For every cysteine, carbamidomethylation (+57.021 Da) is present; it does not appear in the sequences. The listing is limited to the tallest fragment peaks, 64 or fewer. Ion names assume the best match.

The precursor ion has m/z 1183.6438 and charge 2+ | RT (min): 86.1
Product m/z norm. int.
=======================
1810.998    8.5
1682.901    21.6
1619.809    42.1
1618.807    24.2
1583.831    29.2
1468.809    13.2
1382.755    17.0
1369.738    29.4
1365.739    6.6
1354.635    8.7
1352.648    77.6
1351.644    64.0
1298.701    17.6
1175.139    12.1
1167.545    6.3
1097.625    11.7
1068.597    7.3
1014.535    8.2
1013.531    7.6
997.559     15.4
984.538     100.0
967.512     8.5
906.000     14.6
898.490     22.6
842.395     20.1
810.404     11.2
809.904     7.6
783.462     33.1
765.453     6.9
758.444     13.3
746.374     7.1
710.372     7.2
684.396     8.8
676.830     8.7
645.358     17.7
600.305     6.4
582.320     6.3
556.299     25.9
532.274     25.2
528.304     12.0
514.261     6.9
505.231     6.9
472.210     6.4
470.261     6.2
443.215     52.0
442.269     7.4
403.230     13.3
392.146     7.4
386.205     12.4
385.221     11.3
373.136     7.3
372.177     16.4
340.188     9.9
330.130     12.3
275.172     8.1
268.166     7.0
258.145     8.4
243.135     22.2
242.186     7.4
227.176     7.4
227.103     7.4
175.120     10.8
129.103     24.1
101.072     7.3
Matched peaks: 275.172 is y2 +QK | 403.230 is y3 +Q | 532.274 is y4 +E | 645.358 is y5 +L | 758.444 is y6 +L | 984.538 is y8 +PE | 1097.625 is y9 +L | 1298.701 is y11 +NS | 1369.738 is y12 +A | 1468.809 is y13 +V | 1583.831 is y14 +D | 1682.901 is y15 +V | 1810.998 is y16 +K | 906.000 is y16++ | 243.135 is b2 +IE | 372.177 is b3 +E | 443.215 is b4 +A | 556.299 is b5 +L | 684.396 is b6 +K | 783.462 is b7 +V | 898.490 is b8 +D | 997.559 is b9 +V | 1068.597 is b10 +A | 1382.755 is b13 +NSL | 129.103 is y1-H2O | 258.145 is y2-NH3 | 385.221 is y3-H2O | 386.205 is y3-NH3 | 514.261 is y4-H2O | 967.512 is y8-NH3 | 765.453 is b7-H2O | 1365.739 is b13-NH3 | 528.304 is a5 | 1175.139 is p-NH3++ | 227.103 is internal PE | 227.176 is internal LL | 242.186 is internal LK | 330.130 is internal EEA | 340.188 is internal LPE | 442.269 is internal EALK | 710.372 is internal PELLEQ | 101.072 is immonium Q
Putative IDs:
- IEEALKVDVANSLPELLEQQK [almost certain]
PTMs: none | Error: -0.4 ppm | Share of listed intensity explained: 67% | Cleavages seen: 16 of 20 | Protein: Nesprin-2 (SYNE2, Q8WXH0) | Taxon: Homo sapiens | Residues whose order the peaks leave open: I1-E2, N11-S12, P14-E15, Q20-K21

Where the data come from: Sample species: Homo sapiens. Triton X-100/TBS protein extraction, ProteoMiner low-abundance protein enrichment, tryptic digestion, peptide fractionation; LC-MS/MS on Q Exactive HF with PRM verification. The sample: material: bladder tissue; method: LC-MS/MS, Q Exactive HF. Digest: trypsin. Fragment ions were generated by HCD.